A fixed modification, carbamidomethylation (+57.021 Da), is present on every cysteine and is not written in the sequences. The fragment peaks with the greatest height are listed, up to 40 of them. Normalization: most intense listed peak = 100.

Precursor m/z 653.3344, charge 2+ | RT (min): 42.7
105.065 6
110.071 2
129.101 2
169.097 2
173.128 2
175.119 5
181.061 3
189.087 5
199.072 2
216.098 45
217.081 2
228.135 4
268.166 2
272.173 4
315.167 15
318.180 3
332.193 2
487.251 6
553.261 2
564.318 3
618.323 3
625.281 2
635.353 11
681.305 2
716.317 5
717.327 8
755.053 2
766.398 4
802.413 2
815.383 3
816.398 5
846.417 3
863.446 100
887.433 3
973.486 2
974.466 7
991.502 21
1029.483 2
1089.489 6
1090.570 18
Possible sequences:
- SQVQPMPYTVR | 0.99
Calculated mass: 1304.6547 Da; Explained intensity: 74%; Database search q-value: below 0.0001; From protein: Uncharacterized protein (TGME49_272520, S8F506); Species: Toxoplasma gondii; Neutral mass: 1304.654 Da; Order taken from the database: S1-Q2, P7-V10
Fragment ions: 175.119 y1, 199.072 b2-NH3, 216.098 b2, 228.135 int QV, 315.167 b3, 318.180 y5++, 487.251 y8-H2O++, 618.323 y5-NH3, 635.353 y5, 766.398 y6, 846.417 y7-NH3, 863.446 y7, 973.486 y8-H2O, 991.502 y8, 1090.570 y9

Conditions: The origin of the sample is Toxoplasma gondii ME49. Recorded for this sample: strain: ME49; extract: in-gel tryptic digest. Enzyme: trypsin. Measured on Orbitrap Eclipse.